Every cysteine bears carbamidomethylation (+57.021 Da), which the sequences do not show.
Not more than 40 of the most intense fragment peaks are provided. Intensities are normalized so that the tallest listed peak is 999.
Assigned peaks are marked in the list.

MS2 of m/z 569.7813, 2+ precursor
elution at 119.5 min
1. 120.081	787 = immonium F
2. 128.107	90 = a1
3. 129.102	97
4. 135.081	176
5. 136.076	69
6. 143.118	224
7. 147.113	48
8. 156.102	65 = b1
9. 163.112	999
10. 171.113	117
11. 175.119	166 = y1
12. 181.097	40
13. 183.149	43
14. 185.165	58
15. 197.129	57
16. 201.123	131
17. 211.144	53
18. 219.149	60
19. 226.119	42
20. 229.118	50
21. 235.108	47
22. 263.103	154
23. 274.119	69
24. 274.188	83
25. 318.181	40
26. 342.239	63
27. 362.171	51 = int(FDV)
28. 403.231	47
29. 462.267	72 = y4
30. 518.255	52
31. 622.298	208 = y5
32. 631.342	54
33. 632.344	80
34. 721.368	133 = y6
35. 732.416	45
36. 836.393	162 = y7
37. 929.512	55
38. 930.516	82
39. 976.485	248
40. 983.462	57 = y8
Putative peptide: (ac)-LFDVCTVSR
Probability correct: 85%
Mods: acetylation on the N-terminus | Molecular formula: C49H79N13O16S | Matched intensity: 35% | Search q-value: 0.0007 | Protein: Cyclin-dependent kinase 6 (CDK6, Q00534) | Position in protein: 79-87 | Measured neutral mass: 1137.548 Da | Residues whose order the peaks leave open: T6-S8

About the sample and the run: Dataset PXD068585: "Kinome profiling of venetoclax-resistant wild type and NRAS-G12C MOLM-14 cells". The origin of the sample is Homo sapiens. Conditions of this sample: strain: MOLM-14; material: cells; genotype: NRAS G12C; extract: multiplexed kinase inhibitor bead enrichment. enzyme=trypsin. Recorded with HCD fragmentation (instrument: Q Exactive HF).